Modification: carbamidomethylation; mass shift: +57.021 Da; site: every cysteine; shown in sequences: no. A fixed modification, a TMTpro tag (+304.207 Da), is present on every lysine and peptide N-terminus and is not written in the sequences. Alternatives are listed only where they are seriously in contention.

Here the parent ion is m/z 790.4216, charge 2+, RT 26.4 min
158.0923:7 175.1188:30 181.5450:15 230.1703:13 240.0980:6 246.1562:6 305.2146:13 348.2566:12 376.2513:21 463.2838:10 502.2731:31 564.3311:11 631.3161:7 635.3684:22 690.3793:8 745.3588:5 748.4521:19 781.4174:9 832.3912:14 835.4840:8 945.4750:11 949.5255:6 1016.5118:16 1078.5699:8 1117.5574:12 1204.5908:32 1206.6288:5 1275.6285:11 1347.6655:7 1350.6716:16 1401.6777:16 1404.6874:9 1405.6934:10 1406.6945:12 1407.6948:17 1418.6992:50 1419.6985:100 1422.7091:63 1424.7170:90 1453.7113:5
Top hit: ASTALSNEQQAR [99%]
Modified residues: only the fixed ones
Molecular formula: C58[13C]7H111N19[15N]2O24
Calculated monoisotopic mass: 1578.8286 Da
Precursor error: +0.0 ppm
Matched intensity: 41%
Backbone bonds with an ion: 11 of 11
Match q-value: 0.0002
Source protein: Nucleoprotein TPR (Tpr, F6ZDS4)
Organism: Mus musculus
Precursor neutral mass: 1578.829 Da
Stretches of unproven order: none
Identified fragments:
y11 1204.5908
y4 502.2731
y1 175.1188
b4 635.3684
b1 376.2513
b5 748.4521
y9 1016.5118
y7 832.3912
intact tag 305.2146
a1 348.2566
y10 1117.5574
y8 945.4750
b3 564.3311
b2 463.2838
prec-H2O++ 781.4174
b6 835.4840
b8 1078.5699
y1-NH3 158.0923
y5 631.3161
y2 246.1562
b7 949.5255
b9 1206.6288
y6 745.3588

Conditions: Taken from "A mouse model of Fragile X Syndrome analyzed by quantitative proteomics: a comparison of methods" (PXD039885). The sample was sourced from Mus musculus. Recorded for this sample: material: cerebellum; tmt mix: wild type and Fmr1 knockout. The digestion used trypsin. How were the spectra acquired? On Orbitrap Eclipse, using HCD.